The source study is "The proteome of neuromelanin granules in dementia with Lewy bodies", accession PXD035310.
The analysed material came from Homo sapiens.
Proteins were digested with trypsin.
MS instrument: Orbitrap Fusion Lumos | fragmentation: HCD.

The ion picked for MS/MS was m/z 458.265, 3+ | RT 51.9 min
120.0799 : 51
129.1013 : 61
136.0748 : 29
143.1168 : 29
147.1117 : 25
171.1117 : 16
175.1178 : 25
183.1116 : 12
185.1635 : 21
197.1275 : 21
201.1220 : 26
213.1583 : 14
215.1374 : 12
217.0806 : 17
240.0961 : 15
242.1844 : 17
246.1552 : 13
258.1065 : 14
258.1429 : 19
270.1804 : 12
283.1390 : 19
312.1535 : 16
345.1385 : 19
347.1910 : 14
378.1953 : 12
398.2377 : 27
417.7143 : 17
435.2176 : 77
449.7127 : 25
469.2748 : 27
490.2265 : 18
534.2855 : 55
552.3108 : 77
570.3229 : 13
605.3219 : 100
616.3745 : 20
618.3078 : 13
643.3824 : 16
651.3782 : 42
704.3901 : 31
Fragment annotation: y1 at 147.1117, y4 at 378.1953, y5 at 435.2176, y6 at 534.2855, y7 at 605.3219, y8 at 704.3901, b2 at 270.1804, b3 at 398.2377, b4 at 469.2748, b5 at 570.3229, b6-H2O at 651.3782, a1 at 129.1013, a2 at 242.1844, int VA-CO at 143.1168, int VA at 171.1117, int TV-H2O at 183.1116, int TV at 201.1220
Match: [Carbamidomethyl]-VLQATVVAVGSGSK
How sure: moderate